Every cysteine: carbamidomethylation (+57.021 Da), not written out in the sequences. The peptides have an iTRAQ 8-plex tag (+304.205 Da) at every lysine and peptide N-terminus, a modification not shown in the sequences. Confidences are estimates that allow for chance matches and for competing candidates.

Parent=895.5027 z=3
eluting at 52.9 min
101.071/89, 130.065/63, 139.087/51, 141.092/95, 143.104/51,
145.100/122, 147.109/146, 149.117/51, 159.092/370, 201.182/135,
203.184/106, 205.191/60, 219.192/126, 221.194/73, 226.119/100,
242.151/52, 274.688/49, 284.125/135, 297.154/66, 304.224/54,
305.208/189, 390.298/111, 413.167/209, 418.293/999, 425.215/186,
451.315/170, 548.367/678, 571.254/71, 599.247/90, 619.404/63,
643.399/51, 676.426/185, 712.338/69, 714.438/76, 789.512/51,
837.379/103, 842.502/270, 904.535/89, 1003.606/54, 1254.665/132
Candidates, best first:
1. IPQAQPGEEWLQVDLGAPK (0.99)
Modifications: only the fixed ones; Theoretical neutral mass: 2683.4795 Da; Precursor mass error: +2.5 ppm; Bond coverage: 12 of 18; Precursor neutral mass: 2683.486 Da; Order not fixed by the main ion series: P2-Q3, P6-E9, W10-Q12
Peak assignments: imm. Q (101.071), imm. W (159.092), internal-PQ (226.119), internal-LQ (242.151), y2^2 (274.688), internal-PGE (284.125), internal-PQA (297.154), whole tag (305.208), a1 (390.298), internal-PGEE (413.167), b1 (418.293), internal-PQAQ (425.215), y1 (451.315), y2 (548.367), y3 (619.404), b3 (643.399), y4 (676.426), b4 (714.438), y5 (789.512), b5 (842.502), y6 (904.535), y7 (1003.606), b9 (1254.665)

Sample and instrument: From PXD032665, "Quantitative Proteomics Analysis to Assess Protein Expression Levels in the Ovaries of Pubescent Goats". The analysed material came from Capra hircus. Sample conditions: strain: Anhui white goat; material: ovary; itraq mix: prepubertal and pubertal ovaries. Peptides were produced with trypsin as the protease. MS/MS acquired on Q Exactive HF.